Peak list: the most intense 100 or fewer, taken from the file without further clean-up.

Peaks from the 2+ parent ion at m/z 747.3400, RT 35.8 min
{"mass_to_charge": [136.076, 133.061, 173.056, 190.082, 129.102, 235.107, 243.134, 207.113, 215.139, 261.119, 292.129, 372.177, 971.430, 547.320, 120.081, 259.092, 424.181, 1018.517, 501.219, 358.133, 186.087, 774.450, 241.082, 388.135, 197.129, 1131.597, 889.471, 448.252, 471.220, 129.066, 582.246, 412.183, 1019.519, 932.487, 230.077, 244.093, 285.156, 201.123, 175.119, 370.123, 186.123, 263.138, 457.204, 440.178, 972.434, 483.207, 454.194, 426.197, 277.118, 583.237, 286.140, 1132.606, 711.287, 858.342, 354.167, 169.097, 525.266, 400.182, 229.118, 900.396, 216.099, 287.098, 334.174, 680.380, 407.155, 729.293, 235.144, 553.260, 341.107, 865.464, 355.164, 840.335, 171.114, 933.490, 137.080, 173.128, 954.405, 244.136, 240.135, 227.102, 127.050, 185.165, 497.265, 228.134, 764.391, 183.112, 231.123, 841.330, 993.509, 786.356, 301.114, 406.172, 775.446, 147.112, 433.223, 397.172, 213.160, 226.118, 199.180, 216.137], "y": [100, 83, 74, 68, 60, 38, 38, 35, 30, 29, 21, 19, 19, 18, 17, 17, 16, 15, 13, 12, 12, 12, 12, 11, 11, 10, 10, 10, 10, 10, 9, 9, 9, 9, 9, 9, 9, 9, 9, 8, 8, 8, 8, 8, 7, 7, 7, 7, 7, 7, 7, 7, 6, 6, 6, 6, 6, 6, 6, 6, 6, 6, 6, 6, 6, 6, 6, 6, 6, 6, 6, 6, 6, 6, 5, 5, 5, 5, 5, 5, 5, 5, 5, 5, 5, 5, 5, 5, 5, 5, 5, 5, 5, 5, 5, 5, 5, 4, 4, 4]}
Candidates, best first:
  IEEELGDNAVYAGN (near certain)
Theoretical neutral mass: 1492.6682 Da; Error: -1.8 ppm; From protein: Enolase (ENO, Q9HDT3); Observed mass: 1492.665 Da; Residues the ladder does not order: I1-E2, L5-D7
Annotated peaks: 129.07 (int. AG), 133.06 (y1), 136.08 (Y immonium), 137.08 (Y immonium isotope), 171.11 (int. LG), 173.06 (y2-NH3), 186.09 (int. NA), 190.08 (y2), 207.11 (int. YA-CO), 215.14 (a2), 230.08 (int. DN), 235.11 (int. YA), 235.14 (int. VY-CO), 241.08 (int. EE-H2O), 243.13 (b2), 244.09 (y3-NH3), 244.14 (b2 isotope), 259.09 (int. EE), 261.12 (y3), 263.14 (int. VY), 285.16 (int. NAV), 286.14 (int. LGD), 287.10 (int. GDN), 292.13 (int. YAG), 301.11 (int. DNA), 334.17 (int. AVY), 354.17 (b3-H2O), 358.13 (int. GDNA), 370.12 (int. EEE-H2O), 372.18 (b3), 388.14 (int. EEE), 400.18 (int. LGDN), 406.17 (y4-H2O), 407.16 (y4-NH3), 424.18 (y4), 483.21 (b4-H2O), 501.22 (b4), 786.36 (b7), 900.40 (b8), 954.41 (b9-NH3), 971.43 (b9), 972.43 (b9 isotope)

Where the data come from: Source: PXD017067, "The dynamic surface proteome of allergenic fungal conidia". Conditions of this sample: organism: Alternaria alternata; material: resting conidia. The sample was digested using trypsin. Instrument of acquisition: Q Exactive.